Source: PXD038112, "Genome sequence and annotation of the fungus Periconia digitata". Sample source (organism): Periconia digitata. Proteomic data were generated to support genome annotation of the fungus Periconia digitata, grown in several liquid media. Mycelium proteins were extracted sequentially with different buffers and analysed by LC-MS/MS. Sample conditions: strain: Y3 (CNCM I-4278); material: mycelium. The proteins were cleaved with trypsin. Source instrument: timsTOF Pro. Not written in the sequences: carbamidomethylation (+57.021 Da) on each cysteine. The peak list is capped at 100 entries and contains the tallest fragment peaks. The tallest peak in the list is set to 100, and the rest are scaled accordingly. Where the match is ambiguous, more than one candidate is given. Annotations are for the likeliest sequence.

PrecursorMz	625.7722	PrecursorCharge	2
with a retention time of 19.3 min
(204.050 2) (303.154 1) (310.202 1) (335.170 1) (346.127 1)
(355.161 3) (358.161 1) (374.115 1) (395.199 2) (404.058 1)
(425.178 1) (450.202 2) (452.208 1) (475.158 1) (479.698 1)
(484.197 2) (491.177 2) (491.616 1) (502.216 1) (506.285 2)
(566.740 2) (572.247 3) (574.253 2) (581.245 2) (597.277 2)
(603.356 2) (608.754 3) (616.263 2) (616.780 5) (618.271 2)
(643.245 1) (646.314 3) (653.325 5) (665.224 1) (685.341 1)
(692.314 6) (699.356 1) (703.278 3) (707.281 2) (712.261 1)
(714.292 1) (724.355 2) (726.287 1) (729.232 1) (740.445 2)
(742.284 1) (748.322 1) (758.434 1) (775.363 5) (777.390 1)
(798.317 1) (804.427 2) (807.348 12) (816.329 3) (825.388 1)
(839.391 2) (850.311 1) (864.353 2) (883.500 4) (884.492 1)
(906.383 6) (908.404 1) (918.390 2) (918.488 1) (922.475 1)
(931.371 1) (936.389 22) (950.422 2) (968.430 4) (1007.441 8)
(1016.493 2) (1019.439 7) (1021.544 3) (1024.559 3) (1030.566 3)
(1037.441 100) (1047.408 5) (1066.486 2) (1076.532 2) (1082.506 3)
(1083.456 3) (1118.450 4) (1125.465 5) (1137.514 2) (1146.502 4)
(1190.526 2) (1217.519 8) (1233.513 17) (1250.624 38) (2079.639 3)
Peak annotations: {"1037.441": "y9", "936.389": "y8", "807.348": "y7", "1019.439": "y9-H2O", "692.314": "y6", "616.780": "precursor-H2O++", "450.202": "y4", "918.390": "y8-H2O", "374.115": "internal EDE", "335.170": "y3"}
Proposed peptide: NVTEDELDGMK
Conf.: confident, 99%
Competing matches: none found
Calculated monoisotopic mass: 1249.5496 Da
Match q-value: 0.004
Protein's organism: Periconia digitata
Measured neutral mass: 1249.530 Da
Residues the ladder does not order: N1-V2, E6-L7, G9-K11